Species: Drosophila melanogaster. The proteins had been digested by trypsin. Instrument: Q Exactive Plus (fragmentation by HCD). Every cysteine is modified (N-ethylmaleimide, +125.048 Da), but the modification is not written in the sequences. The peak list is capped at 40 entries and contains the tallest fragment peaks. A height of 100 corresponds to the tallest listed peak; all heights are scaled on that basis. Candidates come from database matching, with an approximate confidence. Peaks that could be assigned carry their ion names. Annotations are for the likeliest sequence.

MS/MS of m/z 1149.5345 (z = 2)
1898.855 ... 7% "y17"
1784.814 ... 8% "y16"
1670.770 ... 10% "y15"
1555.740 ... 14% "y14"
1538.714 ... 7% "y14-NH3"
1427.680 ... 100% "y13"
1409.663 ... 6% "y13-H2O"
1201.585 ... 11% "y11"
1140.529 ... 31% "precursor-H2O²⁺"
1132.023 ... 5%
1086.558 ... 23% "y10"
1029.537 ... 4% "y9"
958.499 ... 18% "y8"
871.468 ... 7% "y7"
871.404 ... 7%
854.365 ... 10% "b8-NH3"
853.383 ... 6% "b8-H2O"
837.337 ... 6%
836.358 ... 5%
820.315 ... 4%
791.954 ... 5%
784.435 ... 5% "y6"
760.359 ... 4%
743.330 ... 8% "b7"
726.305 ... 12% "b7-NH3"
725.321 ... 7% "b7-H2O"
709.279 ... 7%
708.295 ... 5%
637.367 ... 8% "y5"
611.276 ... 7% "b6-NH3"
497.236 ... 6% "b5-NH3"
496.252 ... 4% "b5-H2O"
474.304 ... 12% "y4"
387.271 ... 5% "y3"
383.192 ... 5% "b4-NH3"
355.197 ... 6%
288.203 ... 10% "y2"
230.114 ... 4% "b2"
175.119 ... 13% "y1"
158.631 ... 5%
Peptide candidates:
* QTGLNNDQPEDGASSFYSVLR, 0.99
Calculated monoisotopic mass: 2297.0560 Da
Matched intensity: 86%
Bond coverage: 17 of 20
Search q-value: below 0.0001
Measured neutral mass: 2297.054 Da
Order not shown by the fragments: Q1-T2, G3-L4, P9-E10